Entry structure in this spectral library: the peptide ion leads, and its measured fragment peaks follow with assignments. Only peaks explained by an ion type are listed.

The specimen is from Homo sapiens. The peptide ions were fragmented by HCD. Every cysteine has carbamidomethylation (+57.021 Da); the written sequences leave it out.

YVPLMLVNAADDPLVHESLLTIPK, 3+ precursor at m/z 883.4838
104.053 3 M immonium
110.072 8 H immonium
129.102 25 y1-H2O
130.087 5 y1-NH3
136.076 55 Y immonium
147.113 21 y1
158.093 5 internal NA-CO
169.134 2 internal VP-CO
183.149 63 internal PL-CO
186.087 8 internal NA
197.128 2 internal VP
201.123 2 internal SL
211.144 88 internal PL
214.119 5 internal VN
226.155 20 y2-H2O
235.144 45 a2
244.165 100 y2
245.132 13 b2-H2O
263.140 12 b2
267.109 3 internal HE
285.155 5 internal VNA
310.212 5 internal VPL
327.201 2 internal LVN
342.184 54 b3-H2O
354.140 2 internal HES
357.249 6 y3
358.217 2 internal LML
373.134 2 internal AADD
398.242 2 internal LVNA
441.256 2 internal VPLM
455.268 29 b4-H2O
458.301 2 y4
519.302 5 y9²⁺
554.337 14 internal PLMLV
568.839 3 y10²⁺
571.380 2 y5
576.315 6 internal PLVHE
663.348 10 internal PLVHES
668.377 4 internal PLMLVN
673.910 9 y12²⁺
771.495 3 y7
900.533 6 y8
916.992 2 y17²⁺
1037.600 12 y9
1136.658 2 y10
1346.809 4 y12
Reliability: 0.99